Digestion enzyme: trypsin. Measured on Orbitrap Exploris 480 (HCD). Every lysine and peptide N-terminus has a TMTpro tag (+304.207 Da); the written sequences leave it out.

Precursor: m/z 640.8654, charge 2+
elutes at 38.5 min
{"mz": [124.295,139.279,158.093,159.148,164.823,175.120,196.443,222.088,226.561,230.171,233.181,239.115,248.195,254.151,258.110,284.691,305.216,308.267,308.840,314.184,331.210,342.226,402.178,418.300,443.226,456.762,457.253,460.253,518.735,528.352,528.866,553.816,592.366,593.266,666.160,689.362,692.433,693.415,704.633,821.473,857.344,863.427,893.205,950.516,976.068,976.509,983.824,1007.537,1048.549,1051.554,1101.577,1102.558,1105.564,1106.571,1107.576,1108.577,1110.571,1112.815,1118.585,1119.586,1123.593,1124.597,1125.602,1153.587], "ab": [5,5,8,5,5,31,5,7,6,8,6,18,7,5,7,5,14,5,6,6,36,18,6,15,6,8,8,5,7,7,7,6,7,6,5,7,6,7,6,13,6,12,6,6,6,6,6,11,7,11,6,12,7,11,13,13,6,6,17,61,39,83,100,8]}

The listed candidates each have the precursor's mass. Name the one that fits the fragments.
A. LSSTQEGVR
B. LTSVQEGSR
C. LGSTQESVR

The answer is A, LSSTQEGVR.

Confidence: 99%
Peak assignments:
158.093	y1-NH3
175.120	y1
305.216	cleaved tag
314.184	y3-NH3
331.210	y3
418.300	b1
443.226	y4-NH3
460.253	y4
592.366	b3
689.362	y6
693.415	b4
821.473	b5
863.427	y8
950.516	b6
1007.537	b7